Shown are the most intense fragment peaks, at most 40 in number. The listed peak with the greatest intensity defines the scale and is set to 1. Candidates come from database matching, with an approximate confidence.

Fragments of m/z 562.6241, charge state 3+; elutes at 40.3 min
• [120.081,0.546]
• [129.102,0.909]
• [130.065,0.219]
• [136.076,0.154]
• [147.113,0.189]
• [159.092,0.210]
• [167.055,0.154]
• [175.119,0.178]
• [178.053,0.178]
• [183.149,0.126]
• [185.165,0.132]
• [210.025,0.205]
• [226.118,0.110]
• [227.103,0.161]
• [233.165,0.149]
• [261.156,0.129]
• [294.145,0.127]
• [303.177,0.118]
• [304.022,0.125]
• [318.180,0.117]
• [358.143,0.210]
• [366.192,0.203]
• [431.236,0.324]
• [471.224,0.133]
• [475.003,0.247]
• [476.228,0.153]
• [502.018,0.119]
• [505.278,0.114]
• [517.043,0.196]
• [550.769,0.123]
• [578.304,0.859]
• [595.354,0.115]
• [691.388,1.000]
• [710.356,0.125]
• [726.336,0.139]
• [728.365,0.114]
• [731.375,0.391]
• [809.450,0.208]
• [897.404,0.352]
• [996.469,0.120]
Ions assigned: 147.113 (y1); 261.156 (y2); 505.278 (y4); 731.375 (y6); 366.192 (y6²⁺); 728.365 (b6); 129.102 (y1-H2O); 710.356 (b6-H2O)
Assignment: Q(+0.98)LKPMEINPEMLNK
How sure: moderate
Alternative assignments: QLKPMEIN(+0.98)PEMLNK, very low
Protein match: Ubiquitin carboxyl-terminal hydrolase isozyme L1 (UCHL1, P09936); Residues: 2-15; Species: Homo sapiens

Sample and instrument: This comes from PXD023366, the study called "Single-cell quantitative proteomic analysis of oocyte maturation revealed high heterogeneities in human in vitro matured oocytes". The sample was sourced from Homo sapiens. Sample details: material: oocyte (single cell); time: metaphase II; treatment: in vivo maturation. Peptides were generated by digestion with trypsin. Acquired on Q Exactive HF with HCD.